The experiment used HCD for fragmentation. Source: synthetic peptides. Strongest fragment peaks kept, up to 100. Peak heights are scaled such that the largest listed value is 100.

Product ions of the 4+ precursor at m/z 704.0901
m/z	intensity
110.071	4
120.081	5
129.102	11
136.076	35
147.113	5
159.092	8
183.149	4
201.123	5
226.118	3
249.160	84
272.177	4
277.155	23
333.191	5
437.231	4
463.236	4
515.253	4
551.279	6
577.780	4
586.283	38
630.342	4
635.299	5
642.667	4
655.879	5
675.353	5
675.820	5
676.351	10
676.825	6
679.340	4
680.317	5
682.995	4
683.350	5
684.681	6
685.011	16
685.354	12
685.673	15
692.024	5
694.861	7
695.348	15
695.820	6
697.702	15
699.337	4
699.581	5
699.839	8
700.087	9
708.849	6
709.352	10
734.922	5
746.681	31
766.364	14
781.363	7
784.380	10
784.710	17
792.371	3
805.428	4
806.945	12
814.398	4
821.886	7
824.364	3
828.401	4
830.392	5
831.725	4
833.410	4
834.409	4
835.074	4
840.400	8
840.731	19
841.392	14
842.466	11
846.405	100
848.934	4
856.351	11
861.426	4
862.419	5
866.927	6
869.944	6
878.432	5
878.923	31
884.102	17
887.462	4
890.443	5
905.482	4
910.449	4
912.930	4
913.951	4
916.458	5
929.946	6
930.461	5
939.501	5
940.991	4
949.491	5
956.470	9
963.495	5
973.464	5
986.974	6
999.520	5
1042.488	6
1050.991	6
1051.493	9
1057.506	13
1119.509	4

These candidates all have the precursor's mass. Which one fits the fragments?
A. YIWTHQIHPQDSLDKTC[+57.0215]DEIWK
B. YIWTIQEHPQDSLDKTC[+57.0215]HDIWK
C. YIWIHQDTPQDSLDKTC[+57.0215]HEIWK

C
A count of matched b and y ions gives 7 for A, 8 for B and 23 for C.

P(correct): 0.99
What each peak is: y1 = 147.11, y2 = 333.19, y7 = 973.46, y8(2+) = 551.28, y11(2+) = 708.85, y12(2+) = 766.36, y13(2+) = 830.39, y14(2+) = 878.92, y14(3+) = 586.28, y16(2+) = 986.97, y17(2+) = 1050.99, y18(2+) = 1119.51, y18(3+) = 746.68, y19(3+) = 784.38, y20(3+) = 846.41, y21(3+) = 884.10, b2 = 277.16, b3 = 463.24, b7 = 956.47, b8 = 1057.51, b9(2+) = 577.78, b11(2+) = 699.34, b17(2+) = 1051.49, y1-H2O = 129.10, y5-NH3 = 695.35, y13-NH3(2+) = 821.89, b17-H2O(2+) = 1042.49, a2 = 249.16, p-H2O(4+) = 699.58, p-NH3(4+) = 699.84, internal SL = 201.12, internal PQ = 226.12, internal WIH = 437.23, H immonium = 110.07, Y immonium = 136.08, W immonium = 159.09, p-NH3(4+) isotope = 700.09, y11(2+) isotope = 709.35, y19(3+) isotope = 784.71